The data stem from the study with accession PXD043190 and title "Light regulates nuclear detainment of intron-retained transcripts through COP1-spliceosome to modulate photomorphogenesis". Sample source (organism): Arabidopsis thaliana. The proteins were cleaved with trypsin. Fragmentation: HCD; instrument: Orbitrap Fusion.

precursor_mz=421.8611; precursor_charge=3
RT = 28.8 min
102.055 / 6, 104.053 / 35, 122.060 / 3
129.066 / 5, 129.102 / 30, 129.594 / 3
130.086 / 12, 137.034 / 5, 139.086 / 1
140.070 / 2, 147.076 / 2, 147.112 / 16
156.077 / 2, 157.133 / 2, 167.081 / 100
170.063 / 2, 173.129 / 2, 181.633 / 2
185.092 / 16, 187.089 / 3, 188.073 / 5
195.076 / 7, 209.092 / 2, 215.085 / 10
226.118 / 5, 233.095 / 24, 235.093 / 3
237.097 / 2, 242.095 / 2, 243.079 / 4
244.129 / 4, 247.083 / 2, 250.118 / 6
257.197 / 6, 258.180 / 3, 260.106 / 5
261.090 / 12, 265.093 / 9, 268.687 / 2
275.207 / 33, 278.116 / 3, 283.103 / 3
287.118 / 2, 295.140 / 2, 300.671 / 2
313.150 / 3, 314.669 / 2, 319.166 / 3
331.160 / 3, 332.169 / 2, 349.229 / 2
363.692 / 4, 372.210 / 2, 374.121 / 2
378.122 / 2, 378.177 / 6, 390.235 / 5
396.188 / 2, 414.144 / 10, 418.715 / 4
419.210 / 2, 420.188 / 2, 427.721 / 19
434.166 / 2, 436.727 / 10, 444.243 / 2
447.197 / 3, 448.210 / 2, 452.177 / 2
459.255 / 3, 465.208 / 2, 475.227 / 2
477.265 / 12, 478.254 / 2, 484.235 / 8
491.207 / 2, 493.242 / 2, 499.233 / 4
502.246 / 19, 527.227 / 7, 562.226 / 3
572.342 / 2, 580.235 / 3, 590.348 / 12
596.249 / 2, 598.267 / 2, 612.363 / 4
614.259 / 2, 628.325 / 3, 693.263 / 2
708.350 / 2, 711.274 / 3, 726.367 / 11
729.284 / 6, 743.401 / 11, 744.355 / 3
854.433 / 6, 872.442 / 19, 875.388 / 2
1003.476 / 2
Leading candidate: EMMEH(+15.99)LSDKK (99%)
Intensity explained: 55%
Backbone bonds with an ion: 8 of 9
Observed mass: 1262.561 Da
Residues the ladder does not order: E1-M2
Peak annotations: 147.112 (y1); 275.207 (y2); 390.235 (y3); 477.265 (y4); 590.348 (y5); 743.401 (y6); 372.210 (y6^2); 872.442 (y7); 436.727 (y7^2); 1003.476 (y8); 502.246 (y8^2); 261.090 (b2); 129.102 (y1-18); 130.086 (y1-17); 257.197 (y2-18); 258.180 (y2-17); 129.594 (y2-17^2); 459.255 (y4-18); 572.342 (y5-18); 363.692 (y6-17^2); 854.433 (y7-18); 427.721 (y7-18^2); 493.242 (y8-18^2); 243.079 (b2-18); 374.121 (b3-18); 102.055 (a1); 233.095 (a2); 244.129 (int. DK); 265.093 (int. EH(+15.99)-18); 283.103 (int. EH(+15.99)); 313.150 (int. SDK-18); 331.160 (int. SDK); 378.177 (int. EH(+15.99)L-18); 396.188 (int. EH(+15.99)L); 414.144 (int. MEH(+15.99)); 444.243 (int. LSDK); 527.227 (int. MEH(+15.99)L); 104.053 (imm. M)